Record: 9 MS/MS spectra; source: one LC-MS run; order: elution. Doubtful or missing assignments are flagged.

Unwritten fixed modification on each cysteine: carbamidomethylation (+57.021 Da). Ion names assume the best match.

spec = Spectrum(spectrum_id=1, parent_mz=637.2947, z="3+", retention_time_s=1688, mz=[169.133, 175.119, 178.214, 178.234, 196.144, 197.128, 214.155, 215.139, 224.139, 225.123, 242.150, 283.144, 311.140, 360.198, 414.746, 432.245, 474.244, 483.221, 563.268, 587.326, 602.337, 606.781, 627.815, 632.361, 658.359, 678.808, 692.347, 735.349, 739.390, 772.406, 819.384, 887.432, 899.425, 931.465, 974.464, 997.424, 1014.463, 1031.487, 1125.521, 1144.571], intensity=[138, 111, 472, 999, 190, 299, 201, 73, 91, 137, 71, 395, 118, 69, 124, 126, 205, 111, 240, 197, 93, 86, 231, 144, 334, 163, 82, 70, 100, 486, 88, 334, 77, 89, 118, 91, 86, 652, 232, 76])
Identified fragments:
602.337	y5
739.390	y6 +H
899.425	y7 +C
1125.521	y9 +PE
563.268	y9(2+)
606.781	y10(2+) +S
678.808	y12(2+) +GS
735.349	y13(2+) +L
311.140	b2 +FY
283.144	a2
Leading candidate: FYELGSSPECHQGNRK selected as M+1 (confidence 99%)

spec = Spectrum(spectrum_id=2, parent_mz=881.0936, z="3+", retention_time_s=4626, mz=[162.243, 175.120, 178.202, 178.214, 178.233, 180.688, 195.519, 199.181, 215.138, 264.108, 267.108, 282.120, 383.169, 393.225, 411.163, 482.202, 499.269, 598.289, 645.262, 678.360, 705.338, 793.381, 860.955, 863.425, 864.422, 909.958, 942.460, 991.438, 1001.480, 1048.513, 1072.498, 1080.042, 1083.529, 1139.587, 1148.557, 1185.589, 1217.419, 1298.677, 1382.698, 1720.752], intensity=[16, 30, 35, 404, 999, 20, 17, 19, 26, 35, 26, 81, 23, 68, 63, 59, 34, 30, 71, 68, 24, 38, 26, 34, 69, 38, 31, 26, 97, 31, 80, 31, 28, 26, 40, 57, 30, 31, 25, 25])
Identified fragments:
175.120	y1 +R
393.225	y3 +AF
678.360	y6 +AVD
793.381	y7 +D
864.422	y8 +A
1001.480	y9 +H
1185.589	y11 +LA
1298.677	y12 +L
1080.042	y19(2+)
282.120	b3 +SGH
411.163	b4 +E
482.202	b5 +A
645.262	b6 +Y
598.289	b11(2+)
264.108	b3-H2O
383.169	a4
Leading candidate: SGHEAYIVSHNM(ox)LLAHADAVDAFR selected as M+1 (confidence 99%)

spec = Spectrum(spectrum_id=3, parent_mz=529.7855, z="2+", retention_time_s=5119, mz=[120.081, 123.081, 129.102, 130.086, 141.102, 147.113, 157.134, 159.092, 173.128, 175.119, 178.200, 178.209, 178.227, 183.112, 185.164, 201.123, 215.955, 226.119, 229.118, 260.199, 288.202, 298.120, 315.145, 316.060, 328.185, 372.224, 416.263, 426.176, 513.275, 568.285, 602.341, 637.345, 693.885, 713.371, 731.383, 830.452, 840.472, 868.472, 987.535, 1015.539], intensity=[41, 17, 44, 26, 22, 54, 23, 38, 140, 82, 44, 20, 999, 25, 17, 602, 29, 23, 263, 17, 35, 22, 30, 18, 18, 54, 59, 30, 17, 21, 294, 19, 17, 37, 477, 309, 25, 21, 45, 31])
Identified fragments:
175.119	y1 +R
288.202	y2 +I
416.263	y3 +Q
602.341	y4 +W
731.383	y5 +E
830.452	y6 +V
229.118	b2 +DL
328.185	b3 +V
713.371	y5-H2O
201.123	a2
315.145	internal WQ
159.092	W immonium
Leading candidate: DLVEWQIR (confidence 99%)

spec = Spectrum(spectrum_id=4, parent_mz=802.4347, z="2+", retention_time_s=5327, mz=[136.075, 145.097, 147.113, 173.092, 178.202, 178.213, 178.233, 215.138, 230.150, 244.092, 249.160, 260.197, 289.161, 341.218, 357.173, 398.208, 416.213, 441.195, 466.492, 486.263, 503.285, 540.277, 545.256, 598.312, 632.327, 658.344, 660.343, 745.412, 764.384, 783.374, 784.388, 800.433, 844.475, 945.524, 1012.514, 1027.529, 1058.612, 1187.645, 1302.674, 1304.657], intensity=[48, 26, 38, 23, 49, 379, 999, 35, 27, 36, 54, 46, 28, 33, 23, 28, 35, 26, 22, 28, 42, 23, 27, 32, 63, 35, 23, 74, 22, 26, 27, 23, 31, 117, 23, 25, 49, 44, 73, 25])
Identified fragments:
147.113	y1 +K
260.197	y2 +L
503.285	y4 +NE
632.327	y5 +E
745.412	y6 +L
844.475	y7 +V
945.524	y8 +T
1058.612	y9 +I
1187.645	y10 +E
1302.674	y11 +D
173.092	b2 +AT
416.213	b4 +KD
545.256	b5 +E
658.344	b6 +I
486.263	y4-NH3
398.208	b4-H2O
145.097	a2
Leading candidate: ATKDEITVLENELK selected as M+1 (confidence 99%)

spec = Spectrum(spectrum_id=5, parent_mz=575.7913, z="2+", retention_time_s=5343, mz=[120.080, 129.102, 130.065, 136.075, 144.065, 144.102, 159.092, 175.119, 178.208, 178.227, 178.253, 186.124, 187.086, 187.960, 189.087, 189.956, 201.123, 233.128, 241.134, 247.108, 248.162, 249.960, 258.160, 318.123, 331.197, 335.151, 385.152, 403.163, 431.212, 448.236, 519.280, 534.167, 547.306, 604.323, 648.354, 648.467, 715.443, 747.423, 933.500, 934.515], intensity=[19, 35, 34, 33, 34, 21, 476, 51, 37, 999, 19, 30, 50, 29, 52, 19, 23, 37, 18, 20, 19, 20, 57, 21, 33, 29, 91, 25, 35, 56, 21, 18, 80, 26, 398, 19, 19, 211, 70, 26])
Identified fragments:
175.119	y1 +R
335.151	y2 +C
448.236	y3 +L
547.306	y4 +V
648.354	y5 +T
747.423	y6 +V
933.500	y7 +W
403.163	b3 +DTW
318.123	y2-NH3
431.212	y3-NH3
385.152	b3-H2O
189.087	a2
201.123	internal VT
159.092	W immonium
Leading candidate: DTWVTVLCR selected as M+1 (confidence 99%)

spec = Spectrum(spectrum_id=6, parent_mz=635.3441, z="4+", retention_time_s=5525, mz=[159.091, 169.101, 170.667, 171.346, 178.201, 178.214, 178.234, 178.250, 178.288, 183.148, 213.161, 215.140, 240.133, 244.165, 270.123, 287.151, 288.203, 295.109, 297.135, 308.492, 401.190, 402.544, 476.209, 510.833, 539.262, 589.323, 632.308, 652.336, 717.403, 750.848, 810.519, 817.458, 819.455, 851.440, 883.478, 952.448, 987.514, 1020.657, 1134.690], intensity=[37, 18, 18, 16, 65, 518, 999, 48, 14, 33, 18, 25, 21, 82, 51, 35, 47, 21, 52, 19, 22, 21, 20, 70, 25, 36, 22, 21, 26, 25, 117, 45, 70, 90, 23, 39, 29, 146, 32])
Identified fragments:
244.165	y2 +PK
810.519	y7
1020.657	y9 +PL
510.833	y9(2+)
1134.690	y10 +N
819.455	y15(2+)
297.135	b2-H2O
539.262	b4-H2O
750.848	b13-NH3(2+)
287.151	a2
159.091	W immonium
Leading candidate: QWIESQKPDSGFNPLSLRPLPK selected as M+1 (confidence 60%)

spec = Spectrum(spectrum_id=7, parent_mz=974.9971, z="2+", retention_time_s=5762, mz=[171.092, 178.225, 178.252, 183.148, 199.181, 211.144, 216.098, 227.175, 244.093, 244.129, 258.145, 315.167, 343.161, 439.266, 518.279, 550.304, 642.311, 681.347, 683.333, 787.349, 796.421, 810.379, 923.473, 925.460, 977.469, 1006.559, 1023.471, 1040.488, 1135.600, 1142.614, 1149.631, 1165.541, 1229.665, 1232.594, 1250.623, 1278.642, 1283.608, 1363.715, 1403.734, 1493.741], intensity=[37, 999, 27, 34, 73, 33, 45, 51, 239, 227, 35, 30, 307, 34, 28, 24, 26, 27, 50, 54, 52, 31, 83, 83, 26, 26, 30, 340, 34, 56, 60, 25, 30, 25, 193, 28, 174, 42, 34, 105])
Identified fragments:
244.129	y2 +PQ
1283.608	y12
642.311	y12(2+)
1493.741	y14 +PL
244.093	b2 +NE
343.161	b3 +V
216.098	a2
315.167	a3
439.266	internal PGVGK
Leading candidate: NEVLPLPGVGKEDLEDPQ (confidence 70%)

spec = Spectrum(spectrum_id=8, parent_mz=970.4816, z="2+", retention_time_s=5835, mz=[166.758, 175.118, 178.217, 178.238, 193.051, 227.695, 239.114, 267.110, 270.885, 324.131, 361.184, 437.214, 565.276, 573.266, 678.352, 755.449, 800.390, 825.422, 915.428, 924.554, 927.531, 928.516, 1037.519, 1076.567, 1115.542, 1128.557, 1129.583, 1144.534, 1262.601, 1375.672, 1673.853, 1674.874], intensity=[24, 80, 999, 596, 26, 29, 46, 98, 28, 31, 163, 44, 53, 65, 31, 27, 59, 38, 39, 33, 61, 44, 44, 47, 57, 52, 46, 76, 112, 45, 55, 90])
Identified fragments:
175.118	y1 +R
361.184	y3 +GE
573.266	y5 +PN(deam)
800.390	y7 +VQ
915.428	y8 +D
1115.542	y10 +SI
1262.601	y11 +F
1375.672	y12 +I
1673.853	y15 +GLQ
267.110	b2 +HE
324.131	b3 +G
437.214	b4 +L
565.276	b5 +Q
678.352	b6 +I
825.422	b7 +F
239.114	a2
Leading candidate: HEGLQIFSIDVQPN(deam)GER (confidence 99%)

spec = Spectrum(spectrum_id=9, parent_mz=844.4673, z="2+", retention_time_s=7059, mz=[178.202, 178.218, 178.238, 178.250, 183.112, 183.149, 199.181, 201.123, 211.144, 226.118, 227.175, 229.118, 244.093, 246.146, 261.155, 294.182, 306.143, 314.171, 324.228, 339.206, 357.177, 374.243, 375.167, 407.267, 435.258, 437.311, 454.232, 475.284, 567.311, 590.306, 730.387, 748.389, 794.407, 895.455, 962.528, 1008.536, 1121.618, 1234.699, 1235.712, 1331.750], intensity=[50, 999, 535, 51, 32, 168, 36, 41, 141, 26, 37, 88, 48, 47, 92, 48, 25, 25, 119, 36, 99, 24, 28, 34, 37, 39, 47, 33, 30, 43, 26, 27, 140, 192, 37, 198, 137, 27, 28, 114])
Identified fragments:
261.155	y2 +NK
374.243	y3 +L
475.284	y4 +T
590.306	y5 +S(fo)
794.407	y7 +GF
895.455	y8 +T
1008.536	y9 +L
1121.618	y10 +I
1234.699	y11 +I
1331.750	y12 +P
229.118	b2 +LD
357.177	b3 +Q
454.232	b4 +P
567.311	b5 +I
201.123	a2
306.143	internal TGF
324.228	internal PII
437.311	internal PIIL
1235.712	y11 isotope
Leading candidate: LDQPIILTGFS(fo)TLNK (confidence 85%)

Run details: In terms of species, the sample is from Arabidopsis thaliana. The sample: strain: Col-0; method: IP-MS, 140 min gradient, Orbitrap. The proteins were cleaved with trypsin. Fragment ions were generated by HCD.